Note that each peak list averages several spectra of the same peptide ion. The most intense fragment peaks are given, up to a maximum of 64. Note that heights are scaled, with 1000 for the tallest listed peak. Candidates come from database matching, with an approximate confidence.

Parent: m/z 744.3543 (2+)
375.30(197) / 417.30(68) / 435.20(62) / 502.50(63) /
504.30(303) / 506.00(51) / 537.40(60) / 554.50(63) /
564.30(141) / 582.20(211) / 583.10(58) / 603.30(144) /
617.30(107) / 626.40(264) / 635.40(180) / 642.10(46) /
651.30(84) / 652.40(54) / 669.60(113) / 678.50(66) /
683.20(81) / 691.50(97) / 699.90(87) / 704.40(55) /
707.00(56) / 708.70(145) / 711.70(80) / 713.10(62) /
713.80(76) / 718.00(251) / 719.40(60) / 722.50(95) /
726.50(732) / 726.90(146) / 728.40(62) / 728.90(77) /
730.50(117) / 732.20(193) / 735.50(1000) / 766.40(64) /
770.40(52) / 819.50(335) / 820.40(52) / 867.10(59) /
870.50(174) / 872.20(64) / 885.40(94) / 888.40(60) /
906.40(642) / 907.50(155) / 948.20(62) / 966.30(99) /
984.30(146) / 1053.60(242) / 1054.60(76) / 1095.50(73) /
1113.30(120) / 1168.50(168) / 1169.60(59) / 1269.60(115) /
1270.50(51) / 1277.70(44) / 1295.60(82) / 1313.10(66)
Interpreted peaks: y3 +SLR (375.30), y4 +E (504.30), y5 +V (603.30), y7 +TD (819.50), y8 +S (906.40), y9 +F (1053.60), y10 +D (1168.50), y11 +T (1269.60), y11^2+ (635.40), y12^2+ +F (708.70), b4 (435.20), b5 +F (582.20), b7 +ST (770.40), b8 +D (885.40), b9 +V (984.30), b10 +E (1113.30), y8-18 (888.40), y11-18^2+ (626.40), y12-18^2+ (699.90), b4-18 (417.30), b5-18 (564.30), b6-18 (651.30), b9-18 (966.30), b10-18 (1095.50), b12-18 (1295.60), precursor-18^2+ (735.50), b5 13C (583.10), y7 13C (820.40), y8 13C (907.50), y9 13C (1054.60), y10 13C (1169.60), y11 13C (1270.50)
Best candidate: AFTDFSTDVESLR
Est. probability: 0.99
Monoisotopic mass: 1486.6940 Da; Matched intensity: 62%; Backbone bonds with an ion: 10 of 12

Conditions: Origin (species): Schizosaccharomyces pombe. The method of fragmentation was CID. Fragment tolerance: 0.5 m/z.